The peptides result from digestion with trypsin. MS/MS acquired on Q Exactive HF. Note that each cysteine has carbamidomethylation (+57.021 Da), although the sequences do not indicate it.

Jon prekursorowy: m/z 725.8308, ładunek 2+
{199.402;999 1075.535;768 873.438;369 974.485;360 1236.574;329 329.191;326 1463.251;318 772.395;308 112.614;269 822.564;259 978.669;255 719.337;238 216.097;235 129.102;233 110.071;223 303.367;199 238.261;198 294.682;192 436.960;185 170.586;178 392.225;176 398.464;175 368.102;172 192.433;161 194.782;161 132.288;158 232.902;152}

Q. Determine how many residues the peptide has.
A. 13 residues long.

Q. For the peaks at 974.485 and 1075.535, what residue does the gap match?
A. The gap amounts to 101.050; the matching residue is threonine (T) at residue mass 101.048.

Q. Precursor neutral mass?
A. M = (m/z − 1.00728) × 2 = 1449.647 Da.

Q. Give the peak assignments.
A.
b(2)	216.097
y(3)	329.191
y(7)	772.395
y(8)	873.438
y(9)	974.485
y(10)	1075.535

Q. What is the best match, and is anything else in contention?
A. TNCTTTTVNEGPR (very high)

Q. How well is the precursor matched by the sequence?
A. The mass error is -3.3 ppm, as the calculated m/z is 725.8332.

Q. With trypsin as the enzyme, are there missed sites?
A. Missed sites: 0.

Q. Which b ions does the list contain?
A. b2.